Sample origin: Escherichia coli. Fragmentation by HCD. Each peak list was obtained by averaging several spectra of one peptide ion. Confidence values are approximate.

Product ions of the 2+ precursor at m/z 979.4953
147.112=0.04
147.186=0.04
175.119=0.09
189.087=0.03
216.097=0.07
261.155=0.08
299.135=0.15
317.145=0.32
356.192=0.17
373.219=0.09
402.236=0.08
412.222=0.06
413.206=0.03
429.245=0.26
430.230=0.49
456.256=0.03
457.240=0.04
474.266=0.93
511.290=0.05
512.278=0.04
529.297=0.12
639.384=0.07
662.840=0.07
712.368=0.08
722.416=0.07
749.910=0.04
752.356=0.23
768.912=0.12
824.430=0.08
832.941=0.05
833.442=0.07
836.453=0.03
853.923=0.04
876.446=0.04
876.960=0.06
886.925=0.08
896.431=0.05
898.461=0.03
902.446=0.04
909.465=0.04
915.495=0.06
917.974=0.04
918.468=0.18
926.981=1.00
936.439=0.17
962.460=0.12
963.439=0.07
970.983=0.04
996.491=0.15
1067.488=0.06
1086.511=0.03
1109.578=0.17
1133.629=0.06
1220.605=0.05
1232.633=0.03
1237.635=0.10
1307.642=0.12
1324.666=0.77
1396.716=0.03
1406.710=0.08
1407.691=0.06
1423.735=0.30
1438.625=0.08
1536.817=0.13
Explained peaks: 147.112 -> y1; 261.155 -> y2; 429.245 -> y4; 639.384 -> y6; 189.087 -> b2; 317.145 -> b3; 430.230 -> b4; 529.297 -> b5; 876.446 -> y15-H2O++; 299.135 -> b3-H2O; 412.222 -> b4-H2O; 413.206 -> b4-NH3; 511.290 -> b5-H2O; 402.236 -> a4; 970.983 -> precursor-NH3++; 876.960 -> y15-H2O++ M+1
Best candidate: TSQLVSQIC(+57.02)NM(+57.02)PIPANK, probability 99%
Elemental formula: C82H140N24O27S2
Monoisotopic mass: 1956.9761 Da
Order not shown by the fragments: T1-S2, S6-M11, P12-I13, P14-A15